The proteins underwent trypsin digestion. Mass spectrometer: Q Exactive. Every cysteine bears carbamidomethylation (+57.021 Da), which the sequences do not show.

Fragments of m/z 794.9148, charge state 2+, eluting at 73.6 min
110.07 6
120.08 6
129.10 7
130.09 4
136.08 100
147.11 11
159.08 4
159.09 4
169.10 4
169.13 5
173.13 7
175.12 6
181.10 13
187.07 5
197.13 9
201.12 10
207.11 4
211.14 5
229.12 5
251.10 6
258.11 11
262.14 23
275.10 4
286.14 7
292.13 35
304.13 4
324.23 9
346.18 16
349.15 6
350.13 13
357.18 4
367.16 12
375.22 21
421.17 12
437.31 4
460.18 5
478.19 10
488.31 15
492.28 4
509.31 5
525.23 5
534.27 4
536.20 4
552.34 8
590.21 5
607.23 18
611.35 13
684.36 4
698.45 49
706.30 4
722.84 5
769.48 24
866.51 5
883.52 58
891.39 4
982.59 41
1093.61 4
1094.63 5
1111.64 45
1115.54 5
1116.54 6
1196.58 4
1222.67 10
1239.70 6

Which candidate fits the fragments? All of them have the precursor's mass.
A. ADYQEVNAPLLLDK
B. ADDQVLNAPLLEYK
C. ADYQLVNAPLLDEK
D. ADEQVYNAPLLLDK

A fits best.

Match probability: 99%
Ions assigned: y1-H2O+ at 129.10, y1-NH3+ at 130.09, immonium Y at 136.08, y1+ at 147.11, a2+ at 159.08, internal AP at 169.10, b2+ at 187.07, internal EV-CO at 201.12, internal PL at 211.14, internal EV at 229.12, internal QE at 258.11, y2+ at 262.14, internal YQ at 292.13, internal PLL at 324.23, b3+ at 350.13, internal QEV at 357.18, y3+ at 375.22, internal YQE at 421.17, internal PLLL at 437.31, b4-H2O+ at 460.18, b4+ at 478.19, y4+ at 488.31, internal DYQE at 536.20, internal PLLLD at 552.34, b5-NH3+ at 590.21, b5+ at 607.23, y11-H2O++ at 611.35, y6+ at 698.45, b6+ at 706.30, y7+ at 769.48, y8+ at 883.52, b8+ at 891.39, y9+ at 982.59, y10+ at 1111.64, y11-NH3+ at 1222.67, y11+ at 1239.70